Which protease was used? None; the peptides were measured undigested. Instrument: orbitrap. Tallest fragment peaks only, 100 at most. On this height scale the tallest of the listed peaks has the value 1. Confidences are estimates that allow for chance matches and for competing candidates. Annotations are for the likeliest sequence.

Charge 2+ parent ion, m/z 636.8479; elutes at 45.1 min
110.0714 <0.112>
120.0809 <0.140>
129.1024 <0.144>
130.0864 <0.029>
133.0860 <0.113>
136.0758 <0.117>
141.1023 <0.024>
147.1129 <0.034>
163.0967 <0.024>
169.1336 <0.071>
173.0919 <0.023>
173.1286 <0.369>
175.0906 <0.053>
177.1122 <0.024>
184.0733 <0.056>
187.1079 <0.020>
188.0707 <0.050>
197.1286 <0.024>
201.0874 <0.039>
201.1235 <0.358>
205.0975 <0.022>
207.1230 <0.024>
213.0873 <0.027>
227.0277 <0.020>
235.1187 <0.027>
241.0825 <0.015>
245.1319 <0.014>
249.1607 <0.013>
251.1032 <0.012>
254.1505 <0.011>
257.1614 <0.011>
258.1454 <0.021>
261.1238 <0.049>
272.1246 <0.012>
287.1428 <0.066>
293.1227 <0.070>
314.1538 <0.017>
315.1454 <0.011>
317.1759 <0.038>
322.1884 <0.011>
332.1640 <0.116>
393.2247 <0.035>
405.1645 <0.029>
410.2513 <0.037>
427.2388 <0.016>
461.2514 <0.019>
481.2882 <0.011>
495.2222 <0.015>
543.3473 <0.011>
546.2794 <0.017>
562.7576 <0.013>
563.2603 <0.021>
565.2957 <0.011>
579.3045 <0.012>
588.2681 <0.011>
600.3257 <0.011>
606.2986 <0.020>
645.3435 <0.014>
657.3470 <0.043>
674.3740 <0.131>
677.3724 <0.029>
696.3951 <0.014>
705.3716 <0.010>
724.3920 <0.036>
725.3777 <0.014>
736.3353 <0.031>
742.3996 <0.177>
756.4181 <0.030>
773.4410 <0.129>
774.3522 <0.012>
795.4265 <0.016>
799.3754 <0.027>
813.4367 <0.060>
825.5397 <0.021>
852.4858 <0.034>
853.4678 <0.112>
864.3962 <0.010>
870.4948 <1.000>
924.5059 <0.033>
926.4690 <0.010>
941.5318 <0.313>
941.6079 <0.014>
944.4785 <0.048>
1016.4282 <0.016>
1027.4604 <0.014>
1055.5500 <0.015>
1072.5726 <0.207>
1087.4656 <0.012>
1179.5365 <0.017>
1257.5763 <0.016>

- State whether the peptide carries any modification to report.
  No.

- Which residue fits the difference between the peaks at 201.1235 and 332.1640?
  That is a gap of 131.0405, so it matches methionine (M) (residue mass 131.0405).

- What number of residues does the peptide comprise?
  11 residues in total.

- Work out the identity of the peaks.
  y1 at 147.1129 | y3 at 461.2514 | y5 at 674.3740 | y6 at 773.4410 | y7 at 870.4948 | y8 at 941.5318 | y9 at 1072.5726 | b2 at 201.1235 | b3 at 332.1640 | y1-H2O at 129.1024 | y1-NH3 at 130.0864 | y2-H2O at 257.1614 | y2-NH3 at 258.1454 | y4-NH3 at 600.3257 | y5-NH3 at 657.3470 | y6-NH3 at 756.4181 | y7-NH3 at 853.4678 | y7-NH3^2 at 427.2388 | y8-NH3 at 924.5059 | y9-NH3 at 1055.5500 | b3-H2O at 314.1538 | b8-NH3 at 795.4265 | a2 at 173.1286 | int. PV-CO at 169.1336 | int. PV at 197.1286 | int. LM at 245.1319 | int. PVG at 254.1505 | int. WQ at 315.1454 | int. PVGR at 410.2513 | int. PVGRWQ at 724.3920

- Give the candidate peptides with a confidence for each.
  SLMAPVGRWQK - 99%

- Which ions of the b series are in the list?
  b2 and b3.

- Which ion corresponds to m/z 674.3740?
  What appears at m/z 674.3740 is y5, namely the last 5 residues (GRWQK), charge 1+.

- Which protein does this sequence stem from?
  Multiple myeloma tumor-associated protein 2 (MMTAG2, Q9BU76), residues 34 to 44.

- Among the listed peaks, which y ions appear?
  y1, y3, y5, y6, y7, y8 and y9.